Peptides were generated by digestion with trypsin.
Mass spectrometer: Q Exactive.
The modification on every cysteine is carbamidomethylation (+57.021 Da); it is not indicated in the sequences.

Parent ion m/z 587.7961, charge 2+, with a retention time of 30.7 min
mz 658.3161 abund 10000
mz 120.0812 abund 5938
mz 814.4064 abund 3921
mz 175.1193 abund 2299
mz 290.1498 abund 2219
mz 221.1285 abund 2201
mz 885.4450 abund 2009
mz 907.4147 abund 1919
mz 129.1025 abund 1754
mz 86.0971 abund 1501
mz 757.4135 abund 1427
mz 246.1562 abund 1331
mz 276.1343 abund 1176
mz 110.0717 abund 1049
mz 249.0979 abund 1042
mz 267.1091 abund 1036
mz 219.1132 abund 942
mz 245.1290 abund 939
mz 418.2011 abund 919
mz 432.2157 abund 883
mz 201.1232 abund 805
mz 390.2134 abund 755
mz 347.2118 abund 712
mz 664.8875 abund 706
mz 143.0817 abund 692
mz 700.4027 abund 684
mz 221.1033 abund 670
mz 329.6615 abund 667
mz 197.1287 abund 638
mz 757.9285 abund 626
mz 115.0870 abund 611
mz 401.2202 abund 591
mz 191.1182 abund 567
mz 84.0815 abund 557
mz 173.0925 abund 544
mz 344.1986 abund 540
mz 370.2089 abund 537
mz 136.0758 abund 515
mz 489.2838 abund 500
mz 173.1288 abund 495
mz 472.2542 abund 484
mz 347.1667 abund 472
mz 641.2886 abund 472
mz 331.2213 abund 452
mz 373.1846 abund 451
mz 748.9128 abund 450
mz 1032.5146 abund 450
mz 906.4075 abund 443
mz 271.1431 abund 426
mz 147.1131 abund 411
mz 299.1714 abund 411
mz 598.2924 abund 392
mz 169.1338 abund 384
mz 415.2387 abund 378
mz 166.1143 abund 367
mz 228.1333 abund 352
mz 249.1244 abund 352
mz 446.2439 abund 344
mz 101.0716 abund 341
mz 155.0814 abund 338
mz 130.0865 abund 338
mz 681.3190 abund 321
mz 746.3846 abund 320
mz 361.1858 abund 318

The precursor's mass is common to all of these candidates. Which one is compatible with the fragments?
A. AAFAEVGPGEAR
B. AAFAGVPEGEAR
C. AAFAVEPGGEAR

B fits best. Looking at matched b and y ions, we get 9 for A, 11 for B and 9 for C.

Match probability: 99%
Assigned peaks: 115.09 a2 | 120.08 imm. F | 143.08 b2 | 169.13 int. VP-CO | 175.12 y1 | 191.12 int. AF-CO | 197.13 int. VP | 219.11 int. AF | 228.13 int. AGV | 246.16 y2 | 276.13 int. FAG | 290.15 b3 | 329.66 y6++ | 361.19 b4 | 432.22 y4 | 641.29 y6-NH3 | 658.32 y6 | 814.41 y8 | 885.45 y9 | 1032.51 y10